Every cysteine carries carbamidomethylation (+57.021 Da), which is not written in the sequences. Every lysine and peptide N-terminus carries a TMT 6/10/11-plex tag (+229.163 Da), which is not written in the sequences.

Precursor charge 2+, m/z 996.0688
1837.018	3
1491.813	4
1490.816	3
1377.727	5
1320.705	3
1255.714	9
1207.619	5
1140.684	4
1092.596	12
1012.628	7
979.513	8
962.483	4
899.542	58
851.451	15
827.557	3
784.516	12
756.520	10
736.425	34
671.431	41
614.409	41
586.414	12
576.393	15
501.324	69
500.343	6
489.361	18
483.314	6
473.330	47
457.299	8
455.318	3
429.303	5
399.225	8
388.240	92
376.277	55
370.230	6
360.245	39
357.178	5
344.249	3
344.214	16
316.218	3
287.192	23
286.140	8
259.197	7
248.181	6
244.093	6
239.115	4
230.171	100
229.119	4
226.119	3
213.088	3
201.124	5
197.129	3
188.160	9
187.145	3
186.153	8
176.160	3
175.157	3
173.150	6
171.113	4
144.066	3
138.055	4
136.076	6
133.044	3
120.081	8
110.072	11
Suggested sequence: GTILGLDLQN[Deamidated]CSLK - 99%
PTMs: deamidation on N10
Theoretical neutral mass: 1990.1175 Da
Protein's organism: Mus musculus
Precursor neutral mass: 1990.123 Da
Residues the ladder does not order: none
Matched peaks: 230.171 (intact tag) | 388.240 (b2) | 501.324 (b3) | 899.542 (b7) | 376.277 (y1) | 473.330 (a3) | 671.431 (b5) | 614.409 (b4) | 360.245 (a2) | 736.425 (y4) | 287.192 (b1) | 489.361 (y2) | 576.393 (y3) | 851.451 (y5) | 784.516 (b6) | 586.414 (a4) | 1092.596 (y7) | 756.520 (a6) | 1255.714 (b10) | 399.225 (internal LGLD) | 286.140 (internal GLD) | 979.513 (y6) | 259.197 (a1) | 1012.628 (b8) | 370.230 (b2-H2O) | 483.314 (b3-H2O) | 244.093 (internal QN[Deamidated]) | 1207.619 (y8) | 357.178 (internal DLQ) | 1377.727 (y10) | 201.124 (internal SL) | 1140.684 (b9) | 171.113 (internal LG) | 1491.813 (y11 13C) | 962.483 (y6-NH3) | 229.119 (internal LD) | 1490.816 (y11) | 133.044 (imm(C(cam))) | 1320.705 (y9)

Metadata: The sample material stems from Mus musculus. Experimental condition: strain: C57BL/6J; material: pancreatic islets.